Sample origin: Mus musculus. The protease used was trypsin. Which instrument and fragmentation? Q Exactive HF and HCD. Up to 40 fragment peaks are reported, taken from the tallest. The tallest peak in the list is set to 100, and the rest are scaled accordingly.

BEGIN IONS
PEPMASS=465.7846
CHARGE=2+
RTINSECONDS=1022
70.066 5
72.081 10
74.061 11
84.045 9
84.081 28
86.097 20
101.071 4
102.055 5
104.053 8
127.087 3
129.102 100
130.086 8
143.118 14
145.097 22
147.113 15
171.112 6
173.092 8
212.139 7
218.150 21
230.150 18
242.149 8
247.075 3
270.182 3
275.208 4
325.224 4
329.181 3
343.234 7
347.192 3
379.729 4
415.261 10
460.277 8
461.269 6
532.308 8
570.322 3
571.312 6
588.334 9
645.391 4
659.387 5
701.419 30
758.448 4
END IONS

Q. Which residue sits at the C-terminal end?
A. Lysine (K).

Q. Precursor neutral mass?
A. 929.555 Da, calculated as (m/z − 1.00728) × 2.

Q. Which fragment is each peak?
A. 147.11 y(1), 218.15 y(2), 347.19 y(3), 460.28 y(4), 588.33 y(5), 701.42 y(6), 415.26 y(7)(2+), 230.15 b(2), 343.23 b(3), 129.10 y(1)-H2O, 130.09 y(1)-NH3, 329.18 y(3)-H2O, 570.32 y(5)-H2O, 571.31 y(5)-NH3, 212.14 b(2)-H2O, 325.22 b(3)-H2O, 74.06 a(1), 242.15 int IQ, 84.05 E-H2O immonium, 84.08 K-NH3 immonium, 86.10 L/I immonium, 101.07 Q immonium, 102.06 E immonium

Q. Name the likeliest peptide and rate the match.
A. TKIQLEAK
How sure: 99%

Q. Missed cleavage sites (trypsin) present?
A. Missed after K2; count 1.

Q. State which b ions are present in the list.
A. b2 and b3.

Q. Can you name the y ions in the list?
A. y1, y2, y3, y4, y5, y6 and y7.

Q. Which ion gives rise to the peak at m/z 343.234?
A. The ion observed at m/z 343.234 is b(3). It represents the first 3 residues (TKI), charge 1+.